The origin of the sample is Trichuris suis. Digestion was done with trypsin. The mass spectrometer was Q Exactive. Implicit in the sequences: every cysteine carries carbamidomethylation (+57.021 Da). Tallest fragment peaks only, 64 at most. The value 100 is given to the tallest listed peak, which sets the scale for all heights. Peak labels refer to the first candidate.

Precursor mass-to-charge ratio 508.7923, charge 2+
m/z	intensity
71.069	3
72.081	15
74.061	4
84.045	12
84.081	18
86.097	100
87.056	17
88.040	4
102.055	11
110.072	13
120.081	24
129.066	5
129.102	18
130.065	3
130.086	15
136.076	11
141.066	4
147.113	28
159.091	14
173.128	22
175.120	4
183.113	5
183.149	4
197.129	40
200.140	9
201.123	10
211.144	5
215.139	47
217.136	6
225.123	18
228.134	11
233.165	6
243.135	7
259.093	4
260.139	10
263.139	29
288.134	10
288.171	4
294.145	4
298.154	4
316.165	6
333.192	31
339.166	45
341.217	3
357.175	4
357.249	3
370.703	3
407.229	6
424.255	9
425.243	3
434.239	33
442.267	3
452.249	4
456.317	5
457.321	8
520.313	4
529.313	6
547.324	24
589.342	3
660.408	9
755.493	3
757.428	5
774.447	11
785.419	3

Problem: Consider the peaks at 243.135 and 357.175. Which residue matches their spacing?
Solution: The gap comes to 114.040. The residue that fits is asparagine (N), residue mass 114.043.

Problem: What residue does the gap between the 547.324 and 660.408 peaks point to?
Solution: Observed difference: 113.084. Matching residue: leucine or isoleucine (L/I). Residue mass: 113.084.

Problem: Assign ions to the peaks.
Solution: 147.11 -> y1 +K; 333.19 -> y2 +W; 434.24 -> y3 +T; 547.32 -> y4 +L; 660.41 -> y5 +L; 774.45 -> y6 +N; 243.14 -> b2 +EL; 357.18 -> b3 +N; 129.10 -> y1-H2O; 130.09 -> y1-NH3; 316.17 -> y2-NH3; 529.31 -> y4-H2O; 757.43 -> y6-NH3; 225.12 -> b2-H2O; 339.17 -> b3-H2O; 452.25 -> b4-H2O; 102.06 -> a1; 215.14 -> a2; 200.14 -> internal LN-CO; 228.13 -> internal LN; 260.14 -> internal TW-CO; 288.13 -> internal TW; 341.22 -> internal LNL; 442.27 -> internal NLLT; 74.06 -> immonium T; 84.05 -> immonium E-H2O; 84.08 -> immonium K-NH3; 86.10 -> immonium L/I; 87.06 -> immonium N; 159.09 -> immonium W

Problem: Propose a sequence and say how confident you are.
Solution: ELNLLTWK
Confidence: 0.99

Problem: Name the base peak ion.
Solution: Ion: immonium L/I. m/z: 86.097. Corresponds to the immonium ion of leucine or isoleucine.